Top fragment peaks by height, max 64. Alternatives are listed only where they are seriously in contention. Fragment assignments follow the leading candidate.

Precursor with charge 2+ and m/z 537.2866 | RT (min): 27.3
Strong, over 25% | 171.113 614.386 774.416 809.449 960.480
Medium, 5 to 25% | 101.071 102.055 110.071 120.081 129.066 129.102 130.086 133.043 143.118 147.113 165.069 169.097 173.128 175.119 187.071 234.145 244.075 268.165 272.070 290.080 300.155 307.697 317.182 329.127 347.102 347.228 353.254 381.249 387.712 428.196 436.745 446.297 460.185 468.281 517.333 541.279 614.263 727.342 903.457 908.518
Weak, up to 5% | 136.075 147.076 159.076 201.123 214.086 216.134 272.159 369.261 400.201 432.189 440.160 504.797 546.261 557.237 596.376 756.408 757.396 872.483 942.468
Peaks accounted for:
mz,ion
102.055,immonium E
129.102,y1-H2O
130.086,y1-NH3
133.043,immonium C(cam)
143.118,a2
147.113,y1
159.076,GE-CO internal
169.097,PA internal
171.113,b2
173.128,LS-CO internal
187.071,GE internal
201.123,LS internal
216.134,y2-H2O
234.145,y2
268.165,PAV internal
272.070,EC(+57.02)-H2O internal
272.159,a3
290.080,EC(+57.02) internal
300.155,b3
307.697,y6++
329.127,C(+57.02)PA internal
347.102,GEC(+57.02) internal
347.228,y3
381.249,PAVL internal
387.712,y7++
428.196,C(+57.02)PAV internal
432.189,a4
446.297,y4
460.185,b4
468.281,PAVLS internal
517.333,y5
557.237,b5
596.376,y6-H2O
614.386,y6
727.342,b7
756.408,y7-H2O
757.396,y7-NH3
774.416,y7
903.457,y8
942.468,y9-H2O
960.480,y9
Peptide: LGEC(+57.02)PAVLSK (firm)
Elemental formula: C46H80N12O15S | Calculated monoisotopic mass: 1072.5587 Da | Share of listed intensity explained: 76% | Cleavages seen: 9 of 9 | Protein match: A-kinase anchor protein SPHKAP (SPHKAP, Q2M3C7) | Observed mass: 1072.559 Da | Residues the ladder does not order: none

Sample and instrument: Origin (species): Homo sapiens. Sample details: material: right atrium biopsy; clinical group: mitral valve regurgitation; fraction: 4. Peptides were produced with trypsin as the protease. The mass spectrometer used was Q Exactive, with HCD as the fragmentation method.